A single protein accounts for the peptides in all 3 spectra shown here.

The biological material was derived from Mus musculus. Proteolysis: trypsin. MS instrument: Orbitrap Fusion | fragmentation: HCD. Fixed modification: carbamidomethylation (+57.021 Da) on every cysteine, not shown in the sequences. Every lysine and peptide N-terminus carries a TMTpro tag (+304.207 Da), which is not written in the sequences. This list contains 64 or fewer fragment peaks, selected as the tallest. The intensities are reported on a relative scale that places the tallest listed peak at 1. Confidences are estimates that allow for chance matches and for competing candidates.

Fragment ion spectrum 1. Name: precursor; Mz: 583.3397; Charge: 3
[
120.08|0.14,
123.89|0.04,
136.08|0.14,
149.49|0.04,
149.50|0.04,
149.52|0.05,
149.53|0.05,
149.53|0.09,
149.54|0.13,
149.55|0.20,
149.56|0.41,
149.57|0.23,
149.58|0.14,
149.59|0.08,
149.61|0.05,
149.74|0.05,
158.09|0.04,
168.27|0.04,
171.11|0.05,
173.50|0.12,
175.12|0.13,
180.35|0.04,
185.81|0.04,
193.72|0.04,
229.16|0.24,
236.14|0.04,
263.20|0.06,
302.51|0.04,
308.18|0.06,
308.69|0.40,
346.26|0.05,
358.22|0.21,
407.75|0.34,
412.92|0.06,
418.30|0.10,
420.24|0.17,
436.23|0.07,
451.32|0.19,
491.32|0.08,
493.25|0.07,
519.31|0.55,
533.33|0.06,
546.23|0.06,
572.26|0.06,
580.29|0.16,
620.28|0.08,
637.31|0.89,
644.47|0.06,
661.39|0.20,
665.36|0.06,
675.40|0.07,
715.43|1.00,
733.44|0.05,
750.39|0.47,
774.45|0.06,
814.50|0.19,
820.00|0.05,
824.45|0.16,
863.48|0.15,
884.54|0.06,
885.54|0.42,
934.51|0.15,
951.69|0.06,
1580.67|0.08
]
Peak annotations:
b4 715.43
y7 637.31
b2 519.31
y8 750.39
b6 885.54
b5 814.50
b1 420.24
y6 580.29
y9 863.48
y10 934.51
immonium F 120.08
y1 175.12
y7-NH3 620.28
a2 491.32
y4 436.23
y5 493.25
int. VA 171.11
y1-NH3 158.09
Top hit: DVPVVAILGSGGGFR, 99%

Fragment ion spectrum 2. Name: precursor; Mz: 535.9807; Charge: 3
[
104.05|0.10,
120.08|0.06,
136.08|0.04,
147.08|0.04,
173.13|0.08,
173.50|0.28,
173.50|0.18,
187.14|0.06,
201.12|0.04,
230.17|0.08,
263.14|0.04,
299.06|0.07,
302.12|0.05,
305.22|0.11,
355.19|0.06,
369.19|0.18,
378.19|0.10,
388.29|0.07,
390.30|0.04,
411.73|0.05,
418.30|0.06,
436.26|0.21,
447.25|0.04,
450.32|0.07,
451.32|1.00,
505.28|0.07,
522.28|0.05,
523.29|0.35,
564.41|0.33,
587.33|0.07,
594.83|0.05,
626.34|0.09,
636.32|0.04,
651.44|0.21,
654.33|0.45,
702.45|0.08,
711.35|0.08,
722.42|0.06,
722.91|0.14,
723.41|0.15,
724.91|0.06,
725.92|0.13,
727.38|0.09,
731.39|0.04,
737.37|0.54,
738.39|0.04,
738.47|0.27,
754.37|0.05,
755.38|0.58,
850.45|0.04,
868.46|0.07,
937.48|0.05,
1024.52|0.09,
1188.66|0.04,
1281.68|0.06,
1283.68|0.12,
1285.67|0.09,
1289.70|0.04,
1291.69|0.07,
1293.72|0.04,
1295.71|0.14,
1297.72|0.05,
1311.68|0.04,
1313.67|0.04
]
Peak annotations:
y1 451.32
b4 755.38
b4-H2O 737.37
b3 654.33
b2 523.29
y2 564.41
y4 738.47
y3 651.44
b1 436.26
cleaved tag 305.22
immonium M 104.05
a3 626.34
b7-H2O 1024.52
a4 727.38
int. LS-CO 173.13
b5 868.46
b2-H2O 505.28
b6-H2O 937.48
int. LS 201.12
b3-H2O 636.32
b5-H2O 850.45
Top hit: MSMTLSSLK, 99%

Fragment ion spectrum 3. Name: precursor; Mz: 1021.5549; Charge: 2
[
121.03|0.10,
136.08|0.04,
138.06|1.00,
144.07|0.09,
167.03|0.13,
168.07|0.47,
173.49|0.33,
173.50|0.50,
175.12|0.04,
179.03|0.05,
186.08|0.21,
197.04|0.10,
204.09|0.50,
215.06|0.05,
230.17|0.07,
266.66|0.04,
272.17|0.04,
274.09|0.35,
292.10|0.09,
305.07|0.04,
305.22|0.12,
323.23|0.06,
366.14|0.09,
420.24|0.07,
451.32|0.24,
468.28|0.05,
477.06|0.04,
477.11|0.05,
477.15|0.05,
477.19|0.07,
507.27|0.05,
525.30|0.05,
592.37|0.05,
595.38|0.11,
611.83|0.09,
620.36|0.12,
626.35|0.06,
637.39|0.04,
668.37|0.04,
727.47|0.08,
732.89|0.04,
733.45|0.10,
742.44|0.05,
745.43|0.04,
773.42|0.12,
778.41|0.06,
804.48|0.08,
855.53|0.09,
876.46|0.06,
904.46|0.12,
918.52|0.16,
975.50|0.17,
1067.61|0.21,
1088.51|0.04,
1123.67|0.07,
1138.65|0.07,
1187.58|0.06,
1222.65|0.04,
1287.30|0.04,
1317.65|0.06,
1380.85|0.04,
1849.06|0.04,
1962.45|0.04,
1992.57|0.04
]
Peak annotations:
y1 451.32
y7 1067.61
b6 975.50
b4 773.42
cleaved tag 305.22
b5 904.46
y3 595.38
y5 855.53
y8 1138.65
b3 626.35
b8 1187.58
y4 742.44
b2 525.30
b1 468.28
immonium Y 136.08
a4 745.43
Top hit: YGTFMAPDLFGSK, 99%

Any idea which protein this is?
Cytosolic phospholipase A2 (Pla2g4a, P47713).

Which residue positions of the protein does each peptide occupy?
DVPVVAILGSGGGFR (186-200), MSMTLSSLK (308-316), YGTFMAPDLFGSK (359-371).

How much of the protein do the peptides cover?
The covered part amounts to 37 of 748 residues (5%).